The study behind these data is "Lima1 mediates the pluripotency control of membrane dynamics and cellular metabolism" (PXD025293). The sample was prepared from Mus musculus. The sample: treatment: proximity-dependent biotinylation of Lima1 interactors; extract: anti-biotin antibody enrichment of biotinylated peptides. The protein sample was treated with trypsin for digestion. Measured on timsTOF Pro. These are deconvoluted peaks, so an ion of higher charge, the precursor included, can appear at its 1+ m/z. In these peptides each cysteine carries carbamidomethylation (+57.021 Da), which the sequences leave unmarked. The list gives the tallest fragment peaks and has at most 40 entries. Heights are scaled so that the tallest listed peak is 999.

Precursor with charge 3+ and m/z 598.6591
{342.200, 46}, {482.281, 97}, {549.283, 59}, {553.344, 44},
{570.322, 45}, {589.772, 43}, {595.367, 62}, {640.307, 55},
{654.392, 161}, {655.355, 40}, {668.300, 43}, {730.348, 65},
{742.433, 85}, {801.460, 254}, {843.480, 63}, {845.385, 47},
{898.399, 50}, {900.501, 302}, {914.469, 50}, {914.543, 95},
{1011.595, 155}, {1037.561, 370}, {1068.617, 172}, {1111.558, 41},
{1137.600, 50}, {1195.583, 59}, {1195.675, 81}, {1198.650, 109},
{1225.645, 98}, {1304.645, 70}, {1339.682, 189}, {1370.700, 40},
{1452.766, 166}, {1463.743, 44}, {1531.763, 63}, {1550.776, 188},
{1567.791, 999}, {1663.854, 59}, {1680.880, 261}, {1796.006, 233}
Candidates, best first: {"LIDLNSTHGTFLGHIR": "99%"}
Mods: none
Formula: C80H128N24O23
Error: -1.6 ppm
Share of listed intensity explained: 58%
Bonds covered: 11 of 15
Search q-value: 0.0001
From protein: Nuclear inhibitor of protein phosphatase 1 (Ppp1r8, Q8R3G1)
Taxon: Mus musculus
Measured neutral mass: 1792.955 Da
Peptide ends: one end was not made by the enzyme
Residues whose order the peaks leave open: S6-T7, G13-R16
Peak assignments:
| m/z | ion |
|---|---|
| 342.20 | b3 |
| 482.28 | y4 |
| 595.37 | y5 |
| 742.43 | y6 |
| 843.48 | y7 |
| 900.50 | y8 |
| 1037.56 | y9 |
| 1225.65 | y11 |
| 1339.68 | y12 |
| 1452.77 | y13 |
| 1550.78 | y14-NH3 |
| 1567.79 | y14 |
| 1663.85 | y15-NH3 |
| 1680.88 | y15 |